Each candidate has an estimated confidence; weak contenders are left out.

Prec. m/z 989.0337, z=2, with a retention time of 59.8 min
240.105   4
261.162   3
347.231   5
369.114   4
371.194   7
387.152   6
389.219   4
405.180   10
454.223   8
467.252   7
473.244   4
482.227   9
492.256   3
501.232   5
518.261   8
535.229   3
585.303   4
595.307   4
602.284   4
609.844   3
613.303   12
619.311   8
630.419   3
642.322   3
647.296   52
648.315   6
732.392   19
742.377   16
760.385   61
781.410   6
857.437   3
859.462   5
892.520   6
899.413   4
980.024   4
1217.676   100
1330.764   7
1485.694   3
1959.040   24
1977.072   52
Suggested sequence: LFEQEIPEVFDGLITVK (prob. 95%)
Modified residues: none
Chemical formula: C93H145N19O28
Calculated monoisotopic mass: 1976.0506 Da
Precursor error: +1.1 ppm
Share of listed intensity explained: 65%
Protein match: Transcription termination/antitermination protein NusA (nusA, A0A1M5G7I2)
Position in protein: 211-227
Taxon: Flavobacterium johnsoniae
Fragment annotation:
  261.162 b2
  347.231 y3
  371.194 internal-QEI
  387.152 internal-EQE
  405.180 internal-FEQ
  501.232 b4-NH3
  518.261 b4
  619.311 a5
  630.419 y6
  647.296 b5
  732.392 a6
  742.377 b6-H2O
  760.385 b6
  857.437 b7
  892.520 y8
  980.024 prec-H2O++
  1217.676 y11
  1330.764 y12

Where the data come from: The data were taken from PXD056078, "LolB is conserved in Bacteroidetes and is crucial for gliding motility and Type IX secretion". In terms of species, the sample is from Flavobacterium johnsoniae. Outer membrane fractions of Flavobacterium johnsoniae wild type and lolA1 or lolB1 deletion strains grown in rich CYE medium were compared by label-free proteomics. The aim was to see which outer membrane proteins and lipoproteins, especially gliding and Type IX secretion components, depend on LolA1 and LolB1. The proteins had been digested by trypsin. MS used: timsTOF Pro.